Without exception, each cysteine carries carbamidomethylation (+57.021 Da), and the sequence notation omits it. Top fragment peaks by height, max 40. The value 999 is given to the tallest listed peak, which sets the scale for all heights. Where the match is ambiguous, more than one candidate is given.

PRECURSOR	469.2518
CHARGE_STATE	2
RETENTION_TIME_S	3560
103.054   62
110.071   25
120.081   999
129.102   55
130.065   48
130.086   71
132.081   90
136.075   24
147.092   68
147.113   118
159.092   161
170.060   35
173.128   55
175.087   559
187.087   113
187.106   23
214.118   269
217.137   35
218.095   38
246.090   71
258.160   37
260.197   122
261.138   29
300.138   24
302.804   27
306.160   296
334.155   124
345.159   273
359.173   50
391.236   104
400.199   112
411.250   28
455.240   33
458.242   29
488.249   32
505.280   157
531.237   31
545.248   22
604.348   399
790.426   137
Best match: FWVNMIK, 99%
Modified residues: none; Elemental formula: C46H68N10O9S; Intensity explained: 73%; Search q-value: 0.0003; Precursor neutral mass: 936.489 Da
Labelled peaks: immonium F at 120.081, y1-H2O at 129.102, y1-NH3 at 130.086, y1 at 147.113, immonium W at 159.092, int VN at 214.118, int NM-CO at 218.095, int NM at 246.090, y2 at 260.197, a2 at 306.160, b2 at 334.155, int VNM at 345.159, int NMI at 359.173, y3 at 391.236, int WVN at 400.199, int VNMI at 458.242, y4-NH3 at 488.249, y4 at 505.280, int WVNM at 531.237, y5 at 604.348, y6 at 790.426

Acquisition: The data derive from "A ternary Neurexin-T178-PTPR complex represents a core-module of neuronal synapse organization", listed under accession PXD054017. The study covers Mus musculus and Rattus norvegicus. Digestion enzyme: trypsin.